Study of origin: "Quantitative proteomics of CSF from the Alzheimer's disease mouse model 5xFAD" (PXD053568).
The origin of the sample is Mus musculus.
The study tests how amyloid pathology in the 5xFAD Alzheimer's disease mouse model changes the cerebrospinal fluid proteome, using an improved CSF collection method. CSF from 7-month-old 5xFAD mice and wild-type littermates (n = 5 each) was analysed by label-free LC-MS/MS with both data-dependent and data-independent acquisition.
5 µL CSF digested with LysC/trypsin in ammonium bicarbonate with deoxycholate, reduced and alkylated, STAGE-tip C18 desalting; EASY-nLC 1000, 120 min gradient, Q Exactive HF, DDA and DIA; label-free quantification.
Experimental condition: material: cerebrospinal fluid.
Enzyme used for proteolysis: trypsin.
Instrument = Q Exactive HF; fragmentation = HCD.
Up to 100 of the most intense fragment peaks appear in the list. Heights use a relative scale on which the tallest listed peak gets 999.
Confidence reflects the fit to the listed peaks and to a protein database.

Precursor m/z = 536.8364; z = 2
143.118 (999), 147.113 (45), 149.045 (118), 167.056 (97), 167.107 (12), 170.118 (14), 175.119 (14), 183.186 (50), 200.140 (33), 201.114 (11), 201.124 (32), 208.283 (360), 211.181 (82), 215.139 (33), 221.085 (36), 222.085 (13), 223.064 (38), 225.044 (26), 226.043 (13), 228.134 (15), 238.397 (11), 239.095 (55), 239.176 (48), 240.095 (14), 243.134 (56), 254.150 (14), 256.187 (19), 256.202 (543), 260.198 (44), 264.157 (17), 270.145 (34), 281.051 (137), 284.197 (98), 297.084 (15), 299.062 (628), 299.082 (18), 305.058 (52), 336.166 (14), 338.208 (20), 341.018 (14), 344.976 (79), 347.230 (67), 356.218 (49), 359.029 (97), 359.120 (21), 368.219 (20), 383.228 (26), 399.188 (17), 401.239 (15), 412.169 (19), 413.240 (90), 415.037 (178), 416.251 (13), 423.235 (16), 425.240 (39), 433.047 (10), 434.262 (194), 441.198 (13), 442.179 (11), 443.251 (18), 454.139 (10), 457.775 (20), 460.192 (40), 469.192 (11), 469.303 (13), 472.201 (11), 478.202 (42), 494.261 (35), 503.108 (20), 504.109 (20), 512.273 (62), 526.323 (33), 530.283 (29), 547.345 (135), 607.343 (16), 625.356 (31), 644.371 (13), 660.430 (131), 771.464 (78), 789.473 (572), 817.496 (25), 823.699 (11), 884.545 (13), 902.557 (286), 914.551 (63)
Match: [Carbamidomethyl]-ILEIISSLK [highly likely]
PTMs: carbamidomethylation on the N-terminus
Chemical formula: C49H89N11O15
Precursor error: +4.0 ppm
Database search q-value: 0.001
From protein: Beta-hexosaminidase subunit beta (Hexb, P20060)
Position in protein: 370-378
Organism: Mus musculus
Measured neutral mass: 1071.658 Da
Order not fixed by the main ion series: none
Fragment matches:
| m/z | ion |
|---|---|
| 143.118 | a1 |
| 789.473 | y7 |
| 256.202 | a2 |
| 902.557 | y8 |
| 434.262 | y4 |
| 547.345 | y5 |
| 660.430 | y6 |
| 284.197 | b2 |
| 413.240 | b3 |
| 771.464 | y7-H2O |
| 347.230 | y3 |
| 243.134 | internal LE |
| 356.218 | internal LEI |
| 147.113 | y1 |
| 260.198 | y2 |
| 526.323 | b4 |
| 215.139 | internal LE-CO |
| 201.124 | internal IS |
| 338.208 | internal LEI-H2O |
| 443.251 | internal EIIS |
| 401.239 | internal IISS |
| 416.251 | y4-H2O |
| 469.303 | internal LEII |
| 884.545 | y8-H2O |